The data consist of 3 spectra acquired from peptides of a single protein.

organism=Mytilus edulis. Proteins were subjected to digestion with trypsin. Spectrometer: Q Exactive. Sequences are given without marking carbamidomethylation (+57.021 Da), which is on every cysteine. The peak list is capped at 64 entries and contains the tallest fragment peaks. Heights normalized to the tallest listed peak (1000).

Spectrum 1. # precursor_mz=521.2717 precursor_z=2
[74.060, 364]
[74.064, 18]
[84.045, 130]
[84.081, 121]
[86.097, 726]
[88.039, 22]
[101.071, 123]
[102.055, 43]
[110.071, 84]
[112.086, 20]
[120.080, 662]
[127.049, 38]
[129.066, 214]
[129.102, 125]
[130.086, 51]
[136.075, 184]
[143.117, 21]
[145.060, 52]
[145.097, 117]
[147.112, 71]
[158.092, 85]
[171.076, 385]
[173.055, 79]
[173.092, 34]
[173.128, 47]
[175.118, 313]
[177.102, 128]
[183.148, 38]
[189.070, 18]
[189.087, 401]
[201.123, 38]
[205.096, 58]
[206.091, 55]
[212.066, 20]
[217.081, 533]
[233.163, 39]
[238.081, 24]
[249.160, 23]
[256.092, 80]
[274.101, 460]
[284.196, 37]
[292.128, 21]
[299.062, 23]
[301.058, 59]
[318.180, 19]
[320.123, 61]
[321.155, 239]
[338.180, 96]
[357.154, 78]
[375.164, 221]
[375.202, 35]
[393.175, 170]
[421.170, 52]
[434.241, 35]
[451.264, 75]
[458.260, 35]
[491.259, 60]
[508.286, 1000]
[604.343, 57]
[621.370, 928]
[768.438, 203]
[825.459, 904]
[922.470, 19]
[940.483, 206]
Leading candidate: TDGFLGLYR
Match probability: 0.99
Assigned peaks: a1 = 74.060 | imm L/I = 86.097 | imm D = 88.039 | imm R-NH3 = 112.086 | imm F = 120.080 | imm Y = 136.075 | internal-DG-CO = 145.060 | y1-NH3 = 158.092 | internal-DG = 173.055 | y1 = 175.118 | internal-GF-CO = 177.102 | a2 = 189.087 | internal-GF = 205.096 | b2 = 217.081 | b3-H2O = 256.092 | b3 = 274.101 | internal-LGL = 284.196 | internal-GFL = 318.180 | internal-DGF = 320.123 | y2-NH3 = 321.155 | y2 = 338.180 | internal-GFLG = 375.202 | a4 = 393.175 | b4 = 421.170 | y3-NH3 = 434.241 | y3 = 451.264 | y4-NH3 = 491.259 | y4 = 508.286 | y5-NH3 = 604.343 | y5 = 621.370 | y6 = 768.438 | y7 = 825.459 | y8-H2O = 922.470 | y8 = 940.483

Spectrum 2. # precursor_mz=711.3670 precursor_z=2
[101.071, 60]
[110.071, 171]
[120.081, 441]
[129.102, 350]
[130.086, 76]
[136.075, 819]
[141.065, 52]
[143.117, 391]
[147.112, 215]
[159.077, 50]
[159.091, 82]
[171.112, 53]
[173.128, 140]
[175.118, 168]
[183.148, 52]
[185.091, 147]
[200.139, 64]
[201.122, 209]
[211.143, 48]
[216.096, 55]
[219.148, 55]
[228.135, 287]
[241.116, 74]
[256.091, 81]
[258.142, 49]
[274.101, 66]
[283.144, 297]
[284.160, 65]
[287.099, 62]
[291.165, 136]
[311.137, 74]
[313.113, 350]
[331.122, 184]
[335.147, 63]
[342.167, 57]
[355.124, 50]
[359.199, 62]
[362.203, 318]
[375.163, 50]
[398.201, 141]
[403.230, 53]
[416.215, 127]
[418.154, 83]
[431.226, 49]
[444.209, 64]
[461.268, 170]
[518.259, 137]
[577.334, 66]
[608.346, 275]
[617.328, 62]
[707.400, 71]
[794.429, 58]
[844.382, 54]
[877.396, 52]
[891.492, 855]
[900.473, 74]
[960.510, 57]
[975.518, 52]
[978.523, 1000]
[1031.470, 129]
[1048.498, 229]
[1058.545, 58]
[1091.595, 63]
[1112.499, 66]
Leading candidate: GDTGISPSVFVAGSK
Match probability: 0.99
Assigned peaks: imm F = 120.081 | y1-H2O = 129.102 | y1-NH3 = 130.086 | internal-TG-H2O = 141.065 | internal-GI-CO = 143.117 | y1 = 147.112 | internal-TG = 159.077 | internal-GI = 171.112 | internal-IS-CO = 173.128 | internal-SP = 185.091 | internal-IS = 201.122 | internal-AGS = 216.096 | internal-VAG = 228.135 | b3-H2O = 256.091 | internal-GIS = 258.142 | b3 = 274.101 | internal-PSV = 284.160 | y3 = 291.165 | b4-H2O = 313.113 | b4 = 331.122 | y4 = 362.203 | a5 = 416.215 | internal-PSVF = 431.226 | b5 = 444.209 | y5 = 461.268 | y6 = 608.346 | y7 = 707.400 | y8 = 794.429 | y9 = 891.492 | y10-H2O = 960.510 | y10 = 978.523 | y11 = 1091.595

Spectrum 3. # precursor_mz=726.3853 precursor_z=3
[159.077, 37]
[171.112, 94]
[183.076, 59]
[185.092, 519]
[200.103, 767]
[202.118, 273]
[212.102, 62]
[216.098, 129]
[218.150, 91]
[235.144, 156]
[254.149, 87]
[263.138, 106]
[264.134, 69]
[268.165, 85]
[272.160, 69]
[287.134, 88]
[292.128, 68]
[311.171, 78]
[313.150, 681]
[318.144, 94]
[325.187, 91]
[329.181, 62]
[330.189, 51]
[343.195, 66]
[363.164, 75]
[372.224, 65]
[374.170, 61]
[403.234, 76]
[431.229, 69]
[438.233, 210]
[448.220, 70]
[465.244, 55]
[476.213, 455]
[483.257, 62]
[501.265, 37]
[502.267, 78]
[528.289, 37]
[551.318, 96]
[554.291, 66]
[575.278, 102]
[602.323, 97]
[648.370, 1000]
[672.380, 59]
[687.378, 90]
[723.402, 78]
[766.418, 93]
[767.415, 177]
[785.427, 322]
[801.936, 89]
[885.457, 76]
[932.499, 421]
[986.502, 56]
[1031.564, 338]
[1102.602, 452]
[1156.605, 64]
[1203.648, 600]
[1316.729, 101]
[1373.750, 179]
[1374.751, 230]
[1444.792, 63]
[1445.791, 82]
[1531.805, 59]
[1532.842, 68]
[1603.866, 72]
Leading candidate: [Acetyl]-AAQYVASAGLTAVFHPIGYAK
Match probability: 0.99
Assigned peaks: internal-AS = 159.077 | internal-VA = 171.112 | b2 = 185.092 | internal-AQ = 200.103 | internal-SAG = 216.098 | y2 = 218.150 | internal-YV-CO = 235.144 | internal-GLT-H2O = 254.149 | internal-YV = 263.138 | internal-QY-CO = 264.134 | internal-PIG = 268.165 | internal-GLT = 272.160 | internal-ASAG = 287.134 | internal-QY = 292.128 | b3 = 313.150 | internal-VASA = 329.181 | internal-AGLT = 343.195 | internal-AQY = 363.164 | internal-PIGY = 431.229 | y4 = 438.233 | a4 = 448.220 | b4 = 476.213 | internal-PIGYA = 502.267 | y5 = 551.318 | b5 = 575.278 | y11++ = 602.323 | y6 = 648.370 | y13++ = 687.378 | y15++ = 766.418 | y7 = 785.427 | y16++ = 801.936 | y8 = 932.499 | y9 = 1031.564 | y10 = 1102.602 | y11 = 1203.648 | y12 = 1316.729 | y13 = 1373.750 | y13 iso1 = 1374.751 | y14 = 1444.792 | y14 iso1 = 1445.791

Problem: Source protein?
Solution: MTCH (MEDL_12121, A0A8S3QQS7).

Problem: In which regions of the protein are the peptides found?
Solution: AAQYVASAGLTAVFHPIGYAK (2-22), TDGFLGLYR (63-71), GDTGISPSVFVAGSK (286-300).

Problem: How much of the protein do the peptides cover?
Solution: 15%, that is 45 of 303 residues.